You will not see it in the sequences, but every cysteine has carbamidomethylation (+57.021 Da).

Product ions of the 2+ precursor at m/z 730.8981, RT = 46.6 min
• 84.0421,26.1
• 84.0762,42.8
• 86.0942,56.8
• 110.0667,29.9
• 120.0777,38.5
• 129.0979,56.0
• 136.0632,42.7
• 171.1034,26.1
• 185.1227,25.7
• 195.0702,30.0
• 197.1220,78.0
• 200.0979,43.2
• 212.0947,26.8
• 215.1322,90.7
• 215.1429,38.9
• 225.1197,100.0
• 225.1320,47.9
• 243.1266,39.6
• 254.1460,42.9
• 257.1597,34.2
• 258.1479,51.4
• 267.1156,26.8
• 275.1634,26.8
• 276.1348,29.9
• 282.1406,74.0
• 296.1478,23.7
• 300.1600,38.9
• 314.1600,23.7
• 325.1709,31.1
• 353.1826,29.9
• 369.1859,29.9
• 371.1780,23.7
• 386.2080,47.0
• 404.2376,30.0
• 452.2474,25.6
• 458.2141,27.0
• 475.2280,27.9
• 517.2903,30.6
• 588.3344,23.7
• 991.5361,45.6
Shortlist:
1) ELGAVGFAQALEQK: 0.99
Mods: none
Calculated mass: 1459.7671 Da
Precursor error: +10.0 ppm
Matched intensity: 57%
Cleavages seen: 7 of 13
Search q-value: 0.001
Precursor neutral mass: 1459.782 Da
Peak identities: 84.0421 -> E-H2O immonium; 86.0942 -> L/I immonium; 120.0777 -> F immonium; 129.0979 -> y1-H2O; 185.1227 -> AL internal; 200.0979 -> AQ internal; 215.1429 -> a2; 225.1197 -> b2-H2O; 243.1266 -> b2; 257.1597 -> y2-H2O; 258.1479 -> y2-NH3; 275.1634 -> y2; 276.1348 -> GFA internal; 282.1406 -> b3-H2O; 300.1600 -> b3; 353.1826 -> b4-H2O; 371.1780 -> b4; 386.2080 -> y3-H2O; 452.2474 -> b5-H2O; 517.2903 -> y4; 588.3344 -> y5; 991.5361 -> y9

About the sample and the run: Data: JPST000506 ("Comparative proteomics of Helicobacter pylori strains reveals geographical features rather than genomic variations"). The sample: organism: Helicobacter pylori. The peptides come from proteins digested with trypsin.